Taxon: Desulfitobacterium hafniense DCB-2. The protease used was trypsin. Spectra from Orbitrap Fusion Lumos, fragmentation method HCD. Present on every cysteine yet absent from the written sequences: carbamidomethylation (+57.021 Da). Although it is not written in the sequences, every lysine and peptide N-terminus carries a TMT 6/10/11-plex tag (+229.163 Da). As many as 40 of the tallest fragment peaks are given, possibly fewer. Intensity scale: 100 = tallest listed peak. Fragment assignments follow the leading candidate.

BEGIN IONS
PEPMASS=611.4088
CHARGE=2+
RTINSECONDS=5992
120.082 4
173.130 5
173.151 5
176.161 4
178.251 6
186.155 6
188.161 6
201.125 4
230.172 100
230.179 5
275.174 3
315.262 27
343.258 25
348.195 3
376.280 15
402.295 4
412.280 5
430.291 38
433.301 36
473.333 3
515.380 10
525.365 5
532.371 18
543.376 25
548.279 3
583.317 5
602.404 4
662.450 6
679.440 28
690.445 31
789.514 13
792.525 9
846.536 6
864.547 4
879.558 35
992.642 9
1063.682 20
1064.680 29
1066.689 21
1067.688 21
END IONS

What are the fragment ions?
120.082 is F immonium, 173.130 is int. SI-CO, 201.125 is int. SI, 230.172 is whole tag, 315.262 is a1, 343.258 is b1, 348.195 is int. SIF, 376.280 is y1, 402.295 is a2, 412.280 is b2-H2O, 430.291 is b2, 433.301 is y2, 515.380 is a3, 525.365 is b3-H2O, 532.371 is y3, 543.376 is b3, 602.404 is precursor-H2O++, 662.450 is a4, 679.440 is y4, 690.445 is b4, 789.514 is b5, 792.525 is y5, 846.536 is b6, 879.558 is y6

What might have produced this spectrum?
ISIFVGK (99%)